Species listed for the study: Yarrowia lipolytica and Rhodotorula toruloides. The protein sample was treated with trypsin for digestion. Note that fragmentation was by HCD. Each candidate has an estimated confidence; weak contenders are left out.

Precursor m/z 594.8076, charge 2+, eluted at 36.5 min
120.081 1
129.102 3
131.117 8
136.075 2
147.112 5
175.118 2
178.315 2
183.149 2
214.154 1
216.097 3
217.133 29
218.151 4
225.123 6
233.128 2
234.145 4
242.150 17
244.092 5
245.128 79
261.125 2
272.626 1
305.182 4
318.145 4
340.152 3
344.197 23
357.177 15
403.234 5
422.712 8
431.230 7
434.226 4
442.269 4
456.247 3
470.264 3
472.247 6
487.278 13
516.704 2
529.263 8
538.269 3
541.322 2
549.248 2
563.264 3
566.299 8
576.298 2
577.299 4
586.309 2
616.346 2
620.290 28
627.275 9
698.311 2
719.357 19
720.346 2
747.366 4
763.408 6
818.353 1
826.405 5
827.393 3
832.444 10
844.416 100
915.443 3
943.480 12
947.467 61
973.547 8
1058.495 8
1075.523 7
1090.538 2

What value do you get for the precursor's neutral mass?
Using (m/z − 1.00728) × 2, the mass is 1187.601 Da.

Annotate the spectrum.
129.102 [y1-H2O], 147.112 [y1], 214.154 [a2], 225.123 [b2-NH3], 234.145 [y2], 242.150 [b2], 305.182 [y3], 340.152 [b3-NH3], 357.177 [b3], 434.226 [y4], 442.269 [a4], 456.247 [int(QDLV)], 470.264 [b4], 529.263 [y10-H2O²⁺], 538.269 [y10²⁺], 563.264 [y5], 620.290 [y6], 719.357 [y7], 832.444 [y8], 947.467 [y9], 1058.495 [y10-NH3], 1075.523 [y10]

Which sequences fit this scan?
IQDLVGEEASK
Estimated probability: 99%
Not ruled out: none

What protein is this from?
RHTO0S03e12618g1_1 (RHTO0S_03e12618g, A0A061AM96, Rhodotorula toruloides), residues 178 to 188 (shared; other genes: 2).

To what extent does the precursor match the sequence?
Calculated m/z: 594.8090; error: -2.3 ppm.

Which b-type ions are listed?
b2, b3 and b4.